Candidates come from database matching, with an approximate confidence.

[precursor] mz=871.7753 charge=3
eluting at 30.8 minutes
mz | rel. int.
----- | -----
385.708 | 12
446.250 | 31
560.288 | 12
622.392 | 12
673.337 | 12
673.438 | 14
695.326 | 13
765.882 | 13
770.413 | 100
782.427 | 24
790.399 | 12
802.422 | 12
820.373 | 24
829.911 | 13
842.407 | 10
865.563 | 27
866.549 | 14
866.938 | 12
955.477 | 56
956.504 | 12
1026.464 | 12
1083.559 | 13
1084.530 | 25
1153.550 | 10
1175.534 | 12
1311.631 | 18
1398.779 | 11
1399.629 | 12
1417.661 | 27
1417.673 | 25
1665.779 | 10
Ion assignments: 446.250 y4, 560.288 y5, 673.337 y6, 770.413 y7, 385.708 y7 2+, 955.477 y9, 1083.559 y10, 1311.631 y12, 782.427 b8, 1026.464 b10, 1417.673 b13, 765.882 b14 2+, 829.911 b15 2+, 1084.530 b20 2+, 1399.629 b13-H2O
Assignment: DKGPSILAEDYLDIQGQPINPSSR (high, 90%)
Monoisotopic mass: 2612.3082 Da
Precursor mass error: -1.6 ppm
Matched intensity: 62%
Bonds covered: 10 of 23
Observed mass: 2612.304 Da
Stretches of unproven order: D1-A8, E9-D10, Y11-L12, G16-Q17, P21-R24

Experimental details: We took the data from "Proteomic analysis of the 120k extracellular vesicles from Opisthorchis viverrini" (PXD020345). Source organism: Opisthorchis viverrini. Conditions of this sample: material: 120k extracellular vesicles from adult worm excretory/secretory products; medium: RPMI 1640 with 1% glucose; extract: intravesicular cargo proteins (sonication release); fraction: gel slice 2. The peptides come from proteins digested with trypsin. Spectra from TripleTOF 6600.